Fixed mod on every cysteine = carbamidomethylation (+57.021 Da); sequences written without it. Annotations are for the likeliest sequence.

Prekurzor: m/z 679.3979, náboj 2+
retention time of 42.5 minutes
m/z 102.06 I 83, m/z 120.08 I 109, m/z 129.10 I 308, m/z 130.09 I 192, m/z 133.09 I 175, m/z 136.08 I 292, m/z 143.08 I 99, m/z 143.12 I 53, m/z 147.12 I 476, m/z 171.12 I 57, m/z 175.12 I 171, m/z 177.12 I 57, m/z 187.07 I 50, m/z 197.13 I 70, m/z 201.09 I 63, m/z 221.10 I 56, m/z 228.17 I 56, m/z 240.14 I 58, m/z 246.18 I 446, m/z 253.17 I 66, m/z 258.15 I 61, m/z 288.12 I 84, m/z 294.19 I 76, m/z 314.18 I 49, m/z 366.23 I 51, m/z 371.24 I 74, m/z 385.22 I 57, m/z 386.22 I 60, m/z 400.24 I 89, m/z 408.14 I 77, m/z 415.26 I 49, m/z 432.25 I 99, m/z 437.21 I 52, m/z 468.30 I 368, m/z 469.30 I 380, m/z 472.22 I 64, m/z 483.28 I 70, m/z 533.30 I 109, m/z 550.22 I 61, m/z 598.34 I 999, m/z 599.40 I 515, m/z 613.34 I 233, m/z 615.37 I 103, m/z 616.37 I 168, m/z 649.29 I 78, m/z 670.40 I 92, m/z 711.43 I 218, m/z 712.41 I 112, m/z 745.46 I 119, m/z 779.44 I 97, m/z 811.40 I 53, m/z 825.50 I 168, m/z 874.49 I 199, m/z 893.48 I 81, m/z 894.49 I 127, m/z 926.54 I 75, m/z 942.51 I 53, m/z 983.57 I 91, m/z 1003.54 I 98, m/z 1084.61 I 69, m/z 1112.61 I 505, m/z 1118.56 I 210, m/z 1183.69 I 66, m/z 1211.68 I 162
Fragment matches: {"102.06": "Imm-E", "129.10": "y(1)-H2O", "130.09": "y(1)-NH3", "147.12": "y(1)", "228.17": "y(2)-H2O", "246.18": "y(2)", "253.17": "b(2)-NH3", "288.12": "internal-TGE", "314.18": "internal-VDV", "371.24": "a(3)", "432.25": "y(4)", "483.28": "b(9)-H2O(2+)", "533.30": "y(5)", "613.34": "b(5)", "670.40": "prec-H2O(2+)", "712.41": "b(6)", "745.46": "y(7)", "825.50": "b(7)", "926.54": "b(8)", "983.57": "b(9)", "1084.61": "a(10)", "1112.61": "b(10)", "1183.69": "a(11)", "1211.68": "b(11)"}
Best candidate: IREVDVLTGEVK (confidence 99%)
Modifications: none | Elemental formula: C59H104N16O20 | Calculated mass: 1356.7613 Da | Error: +14.7 ppm | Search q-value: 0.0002 | Organism: Carnobacterium divergens

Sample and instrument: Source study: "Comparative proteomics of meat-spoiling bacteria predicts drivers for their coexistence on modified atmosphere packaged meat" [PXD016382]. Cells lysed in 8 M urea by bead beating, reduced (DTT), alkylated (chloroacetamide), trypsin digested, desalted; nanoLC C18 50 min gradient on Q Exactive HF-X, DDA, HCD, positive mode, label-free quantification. Recorded for this sample: material: bacterial cells; medium: meat simulation medium; time: exponential growth phase. The proteins had been digested by trypsin. How were the spectra acquired? On Q Exactive HF-X, using HCD.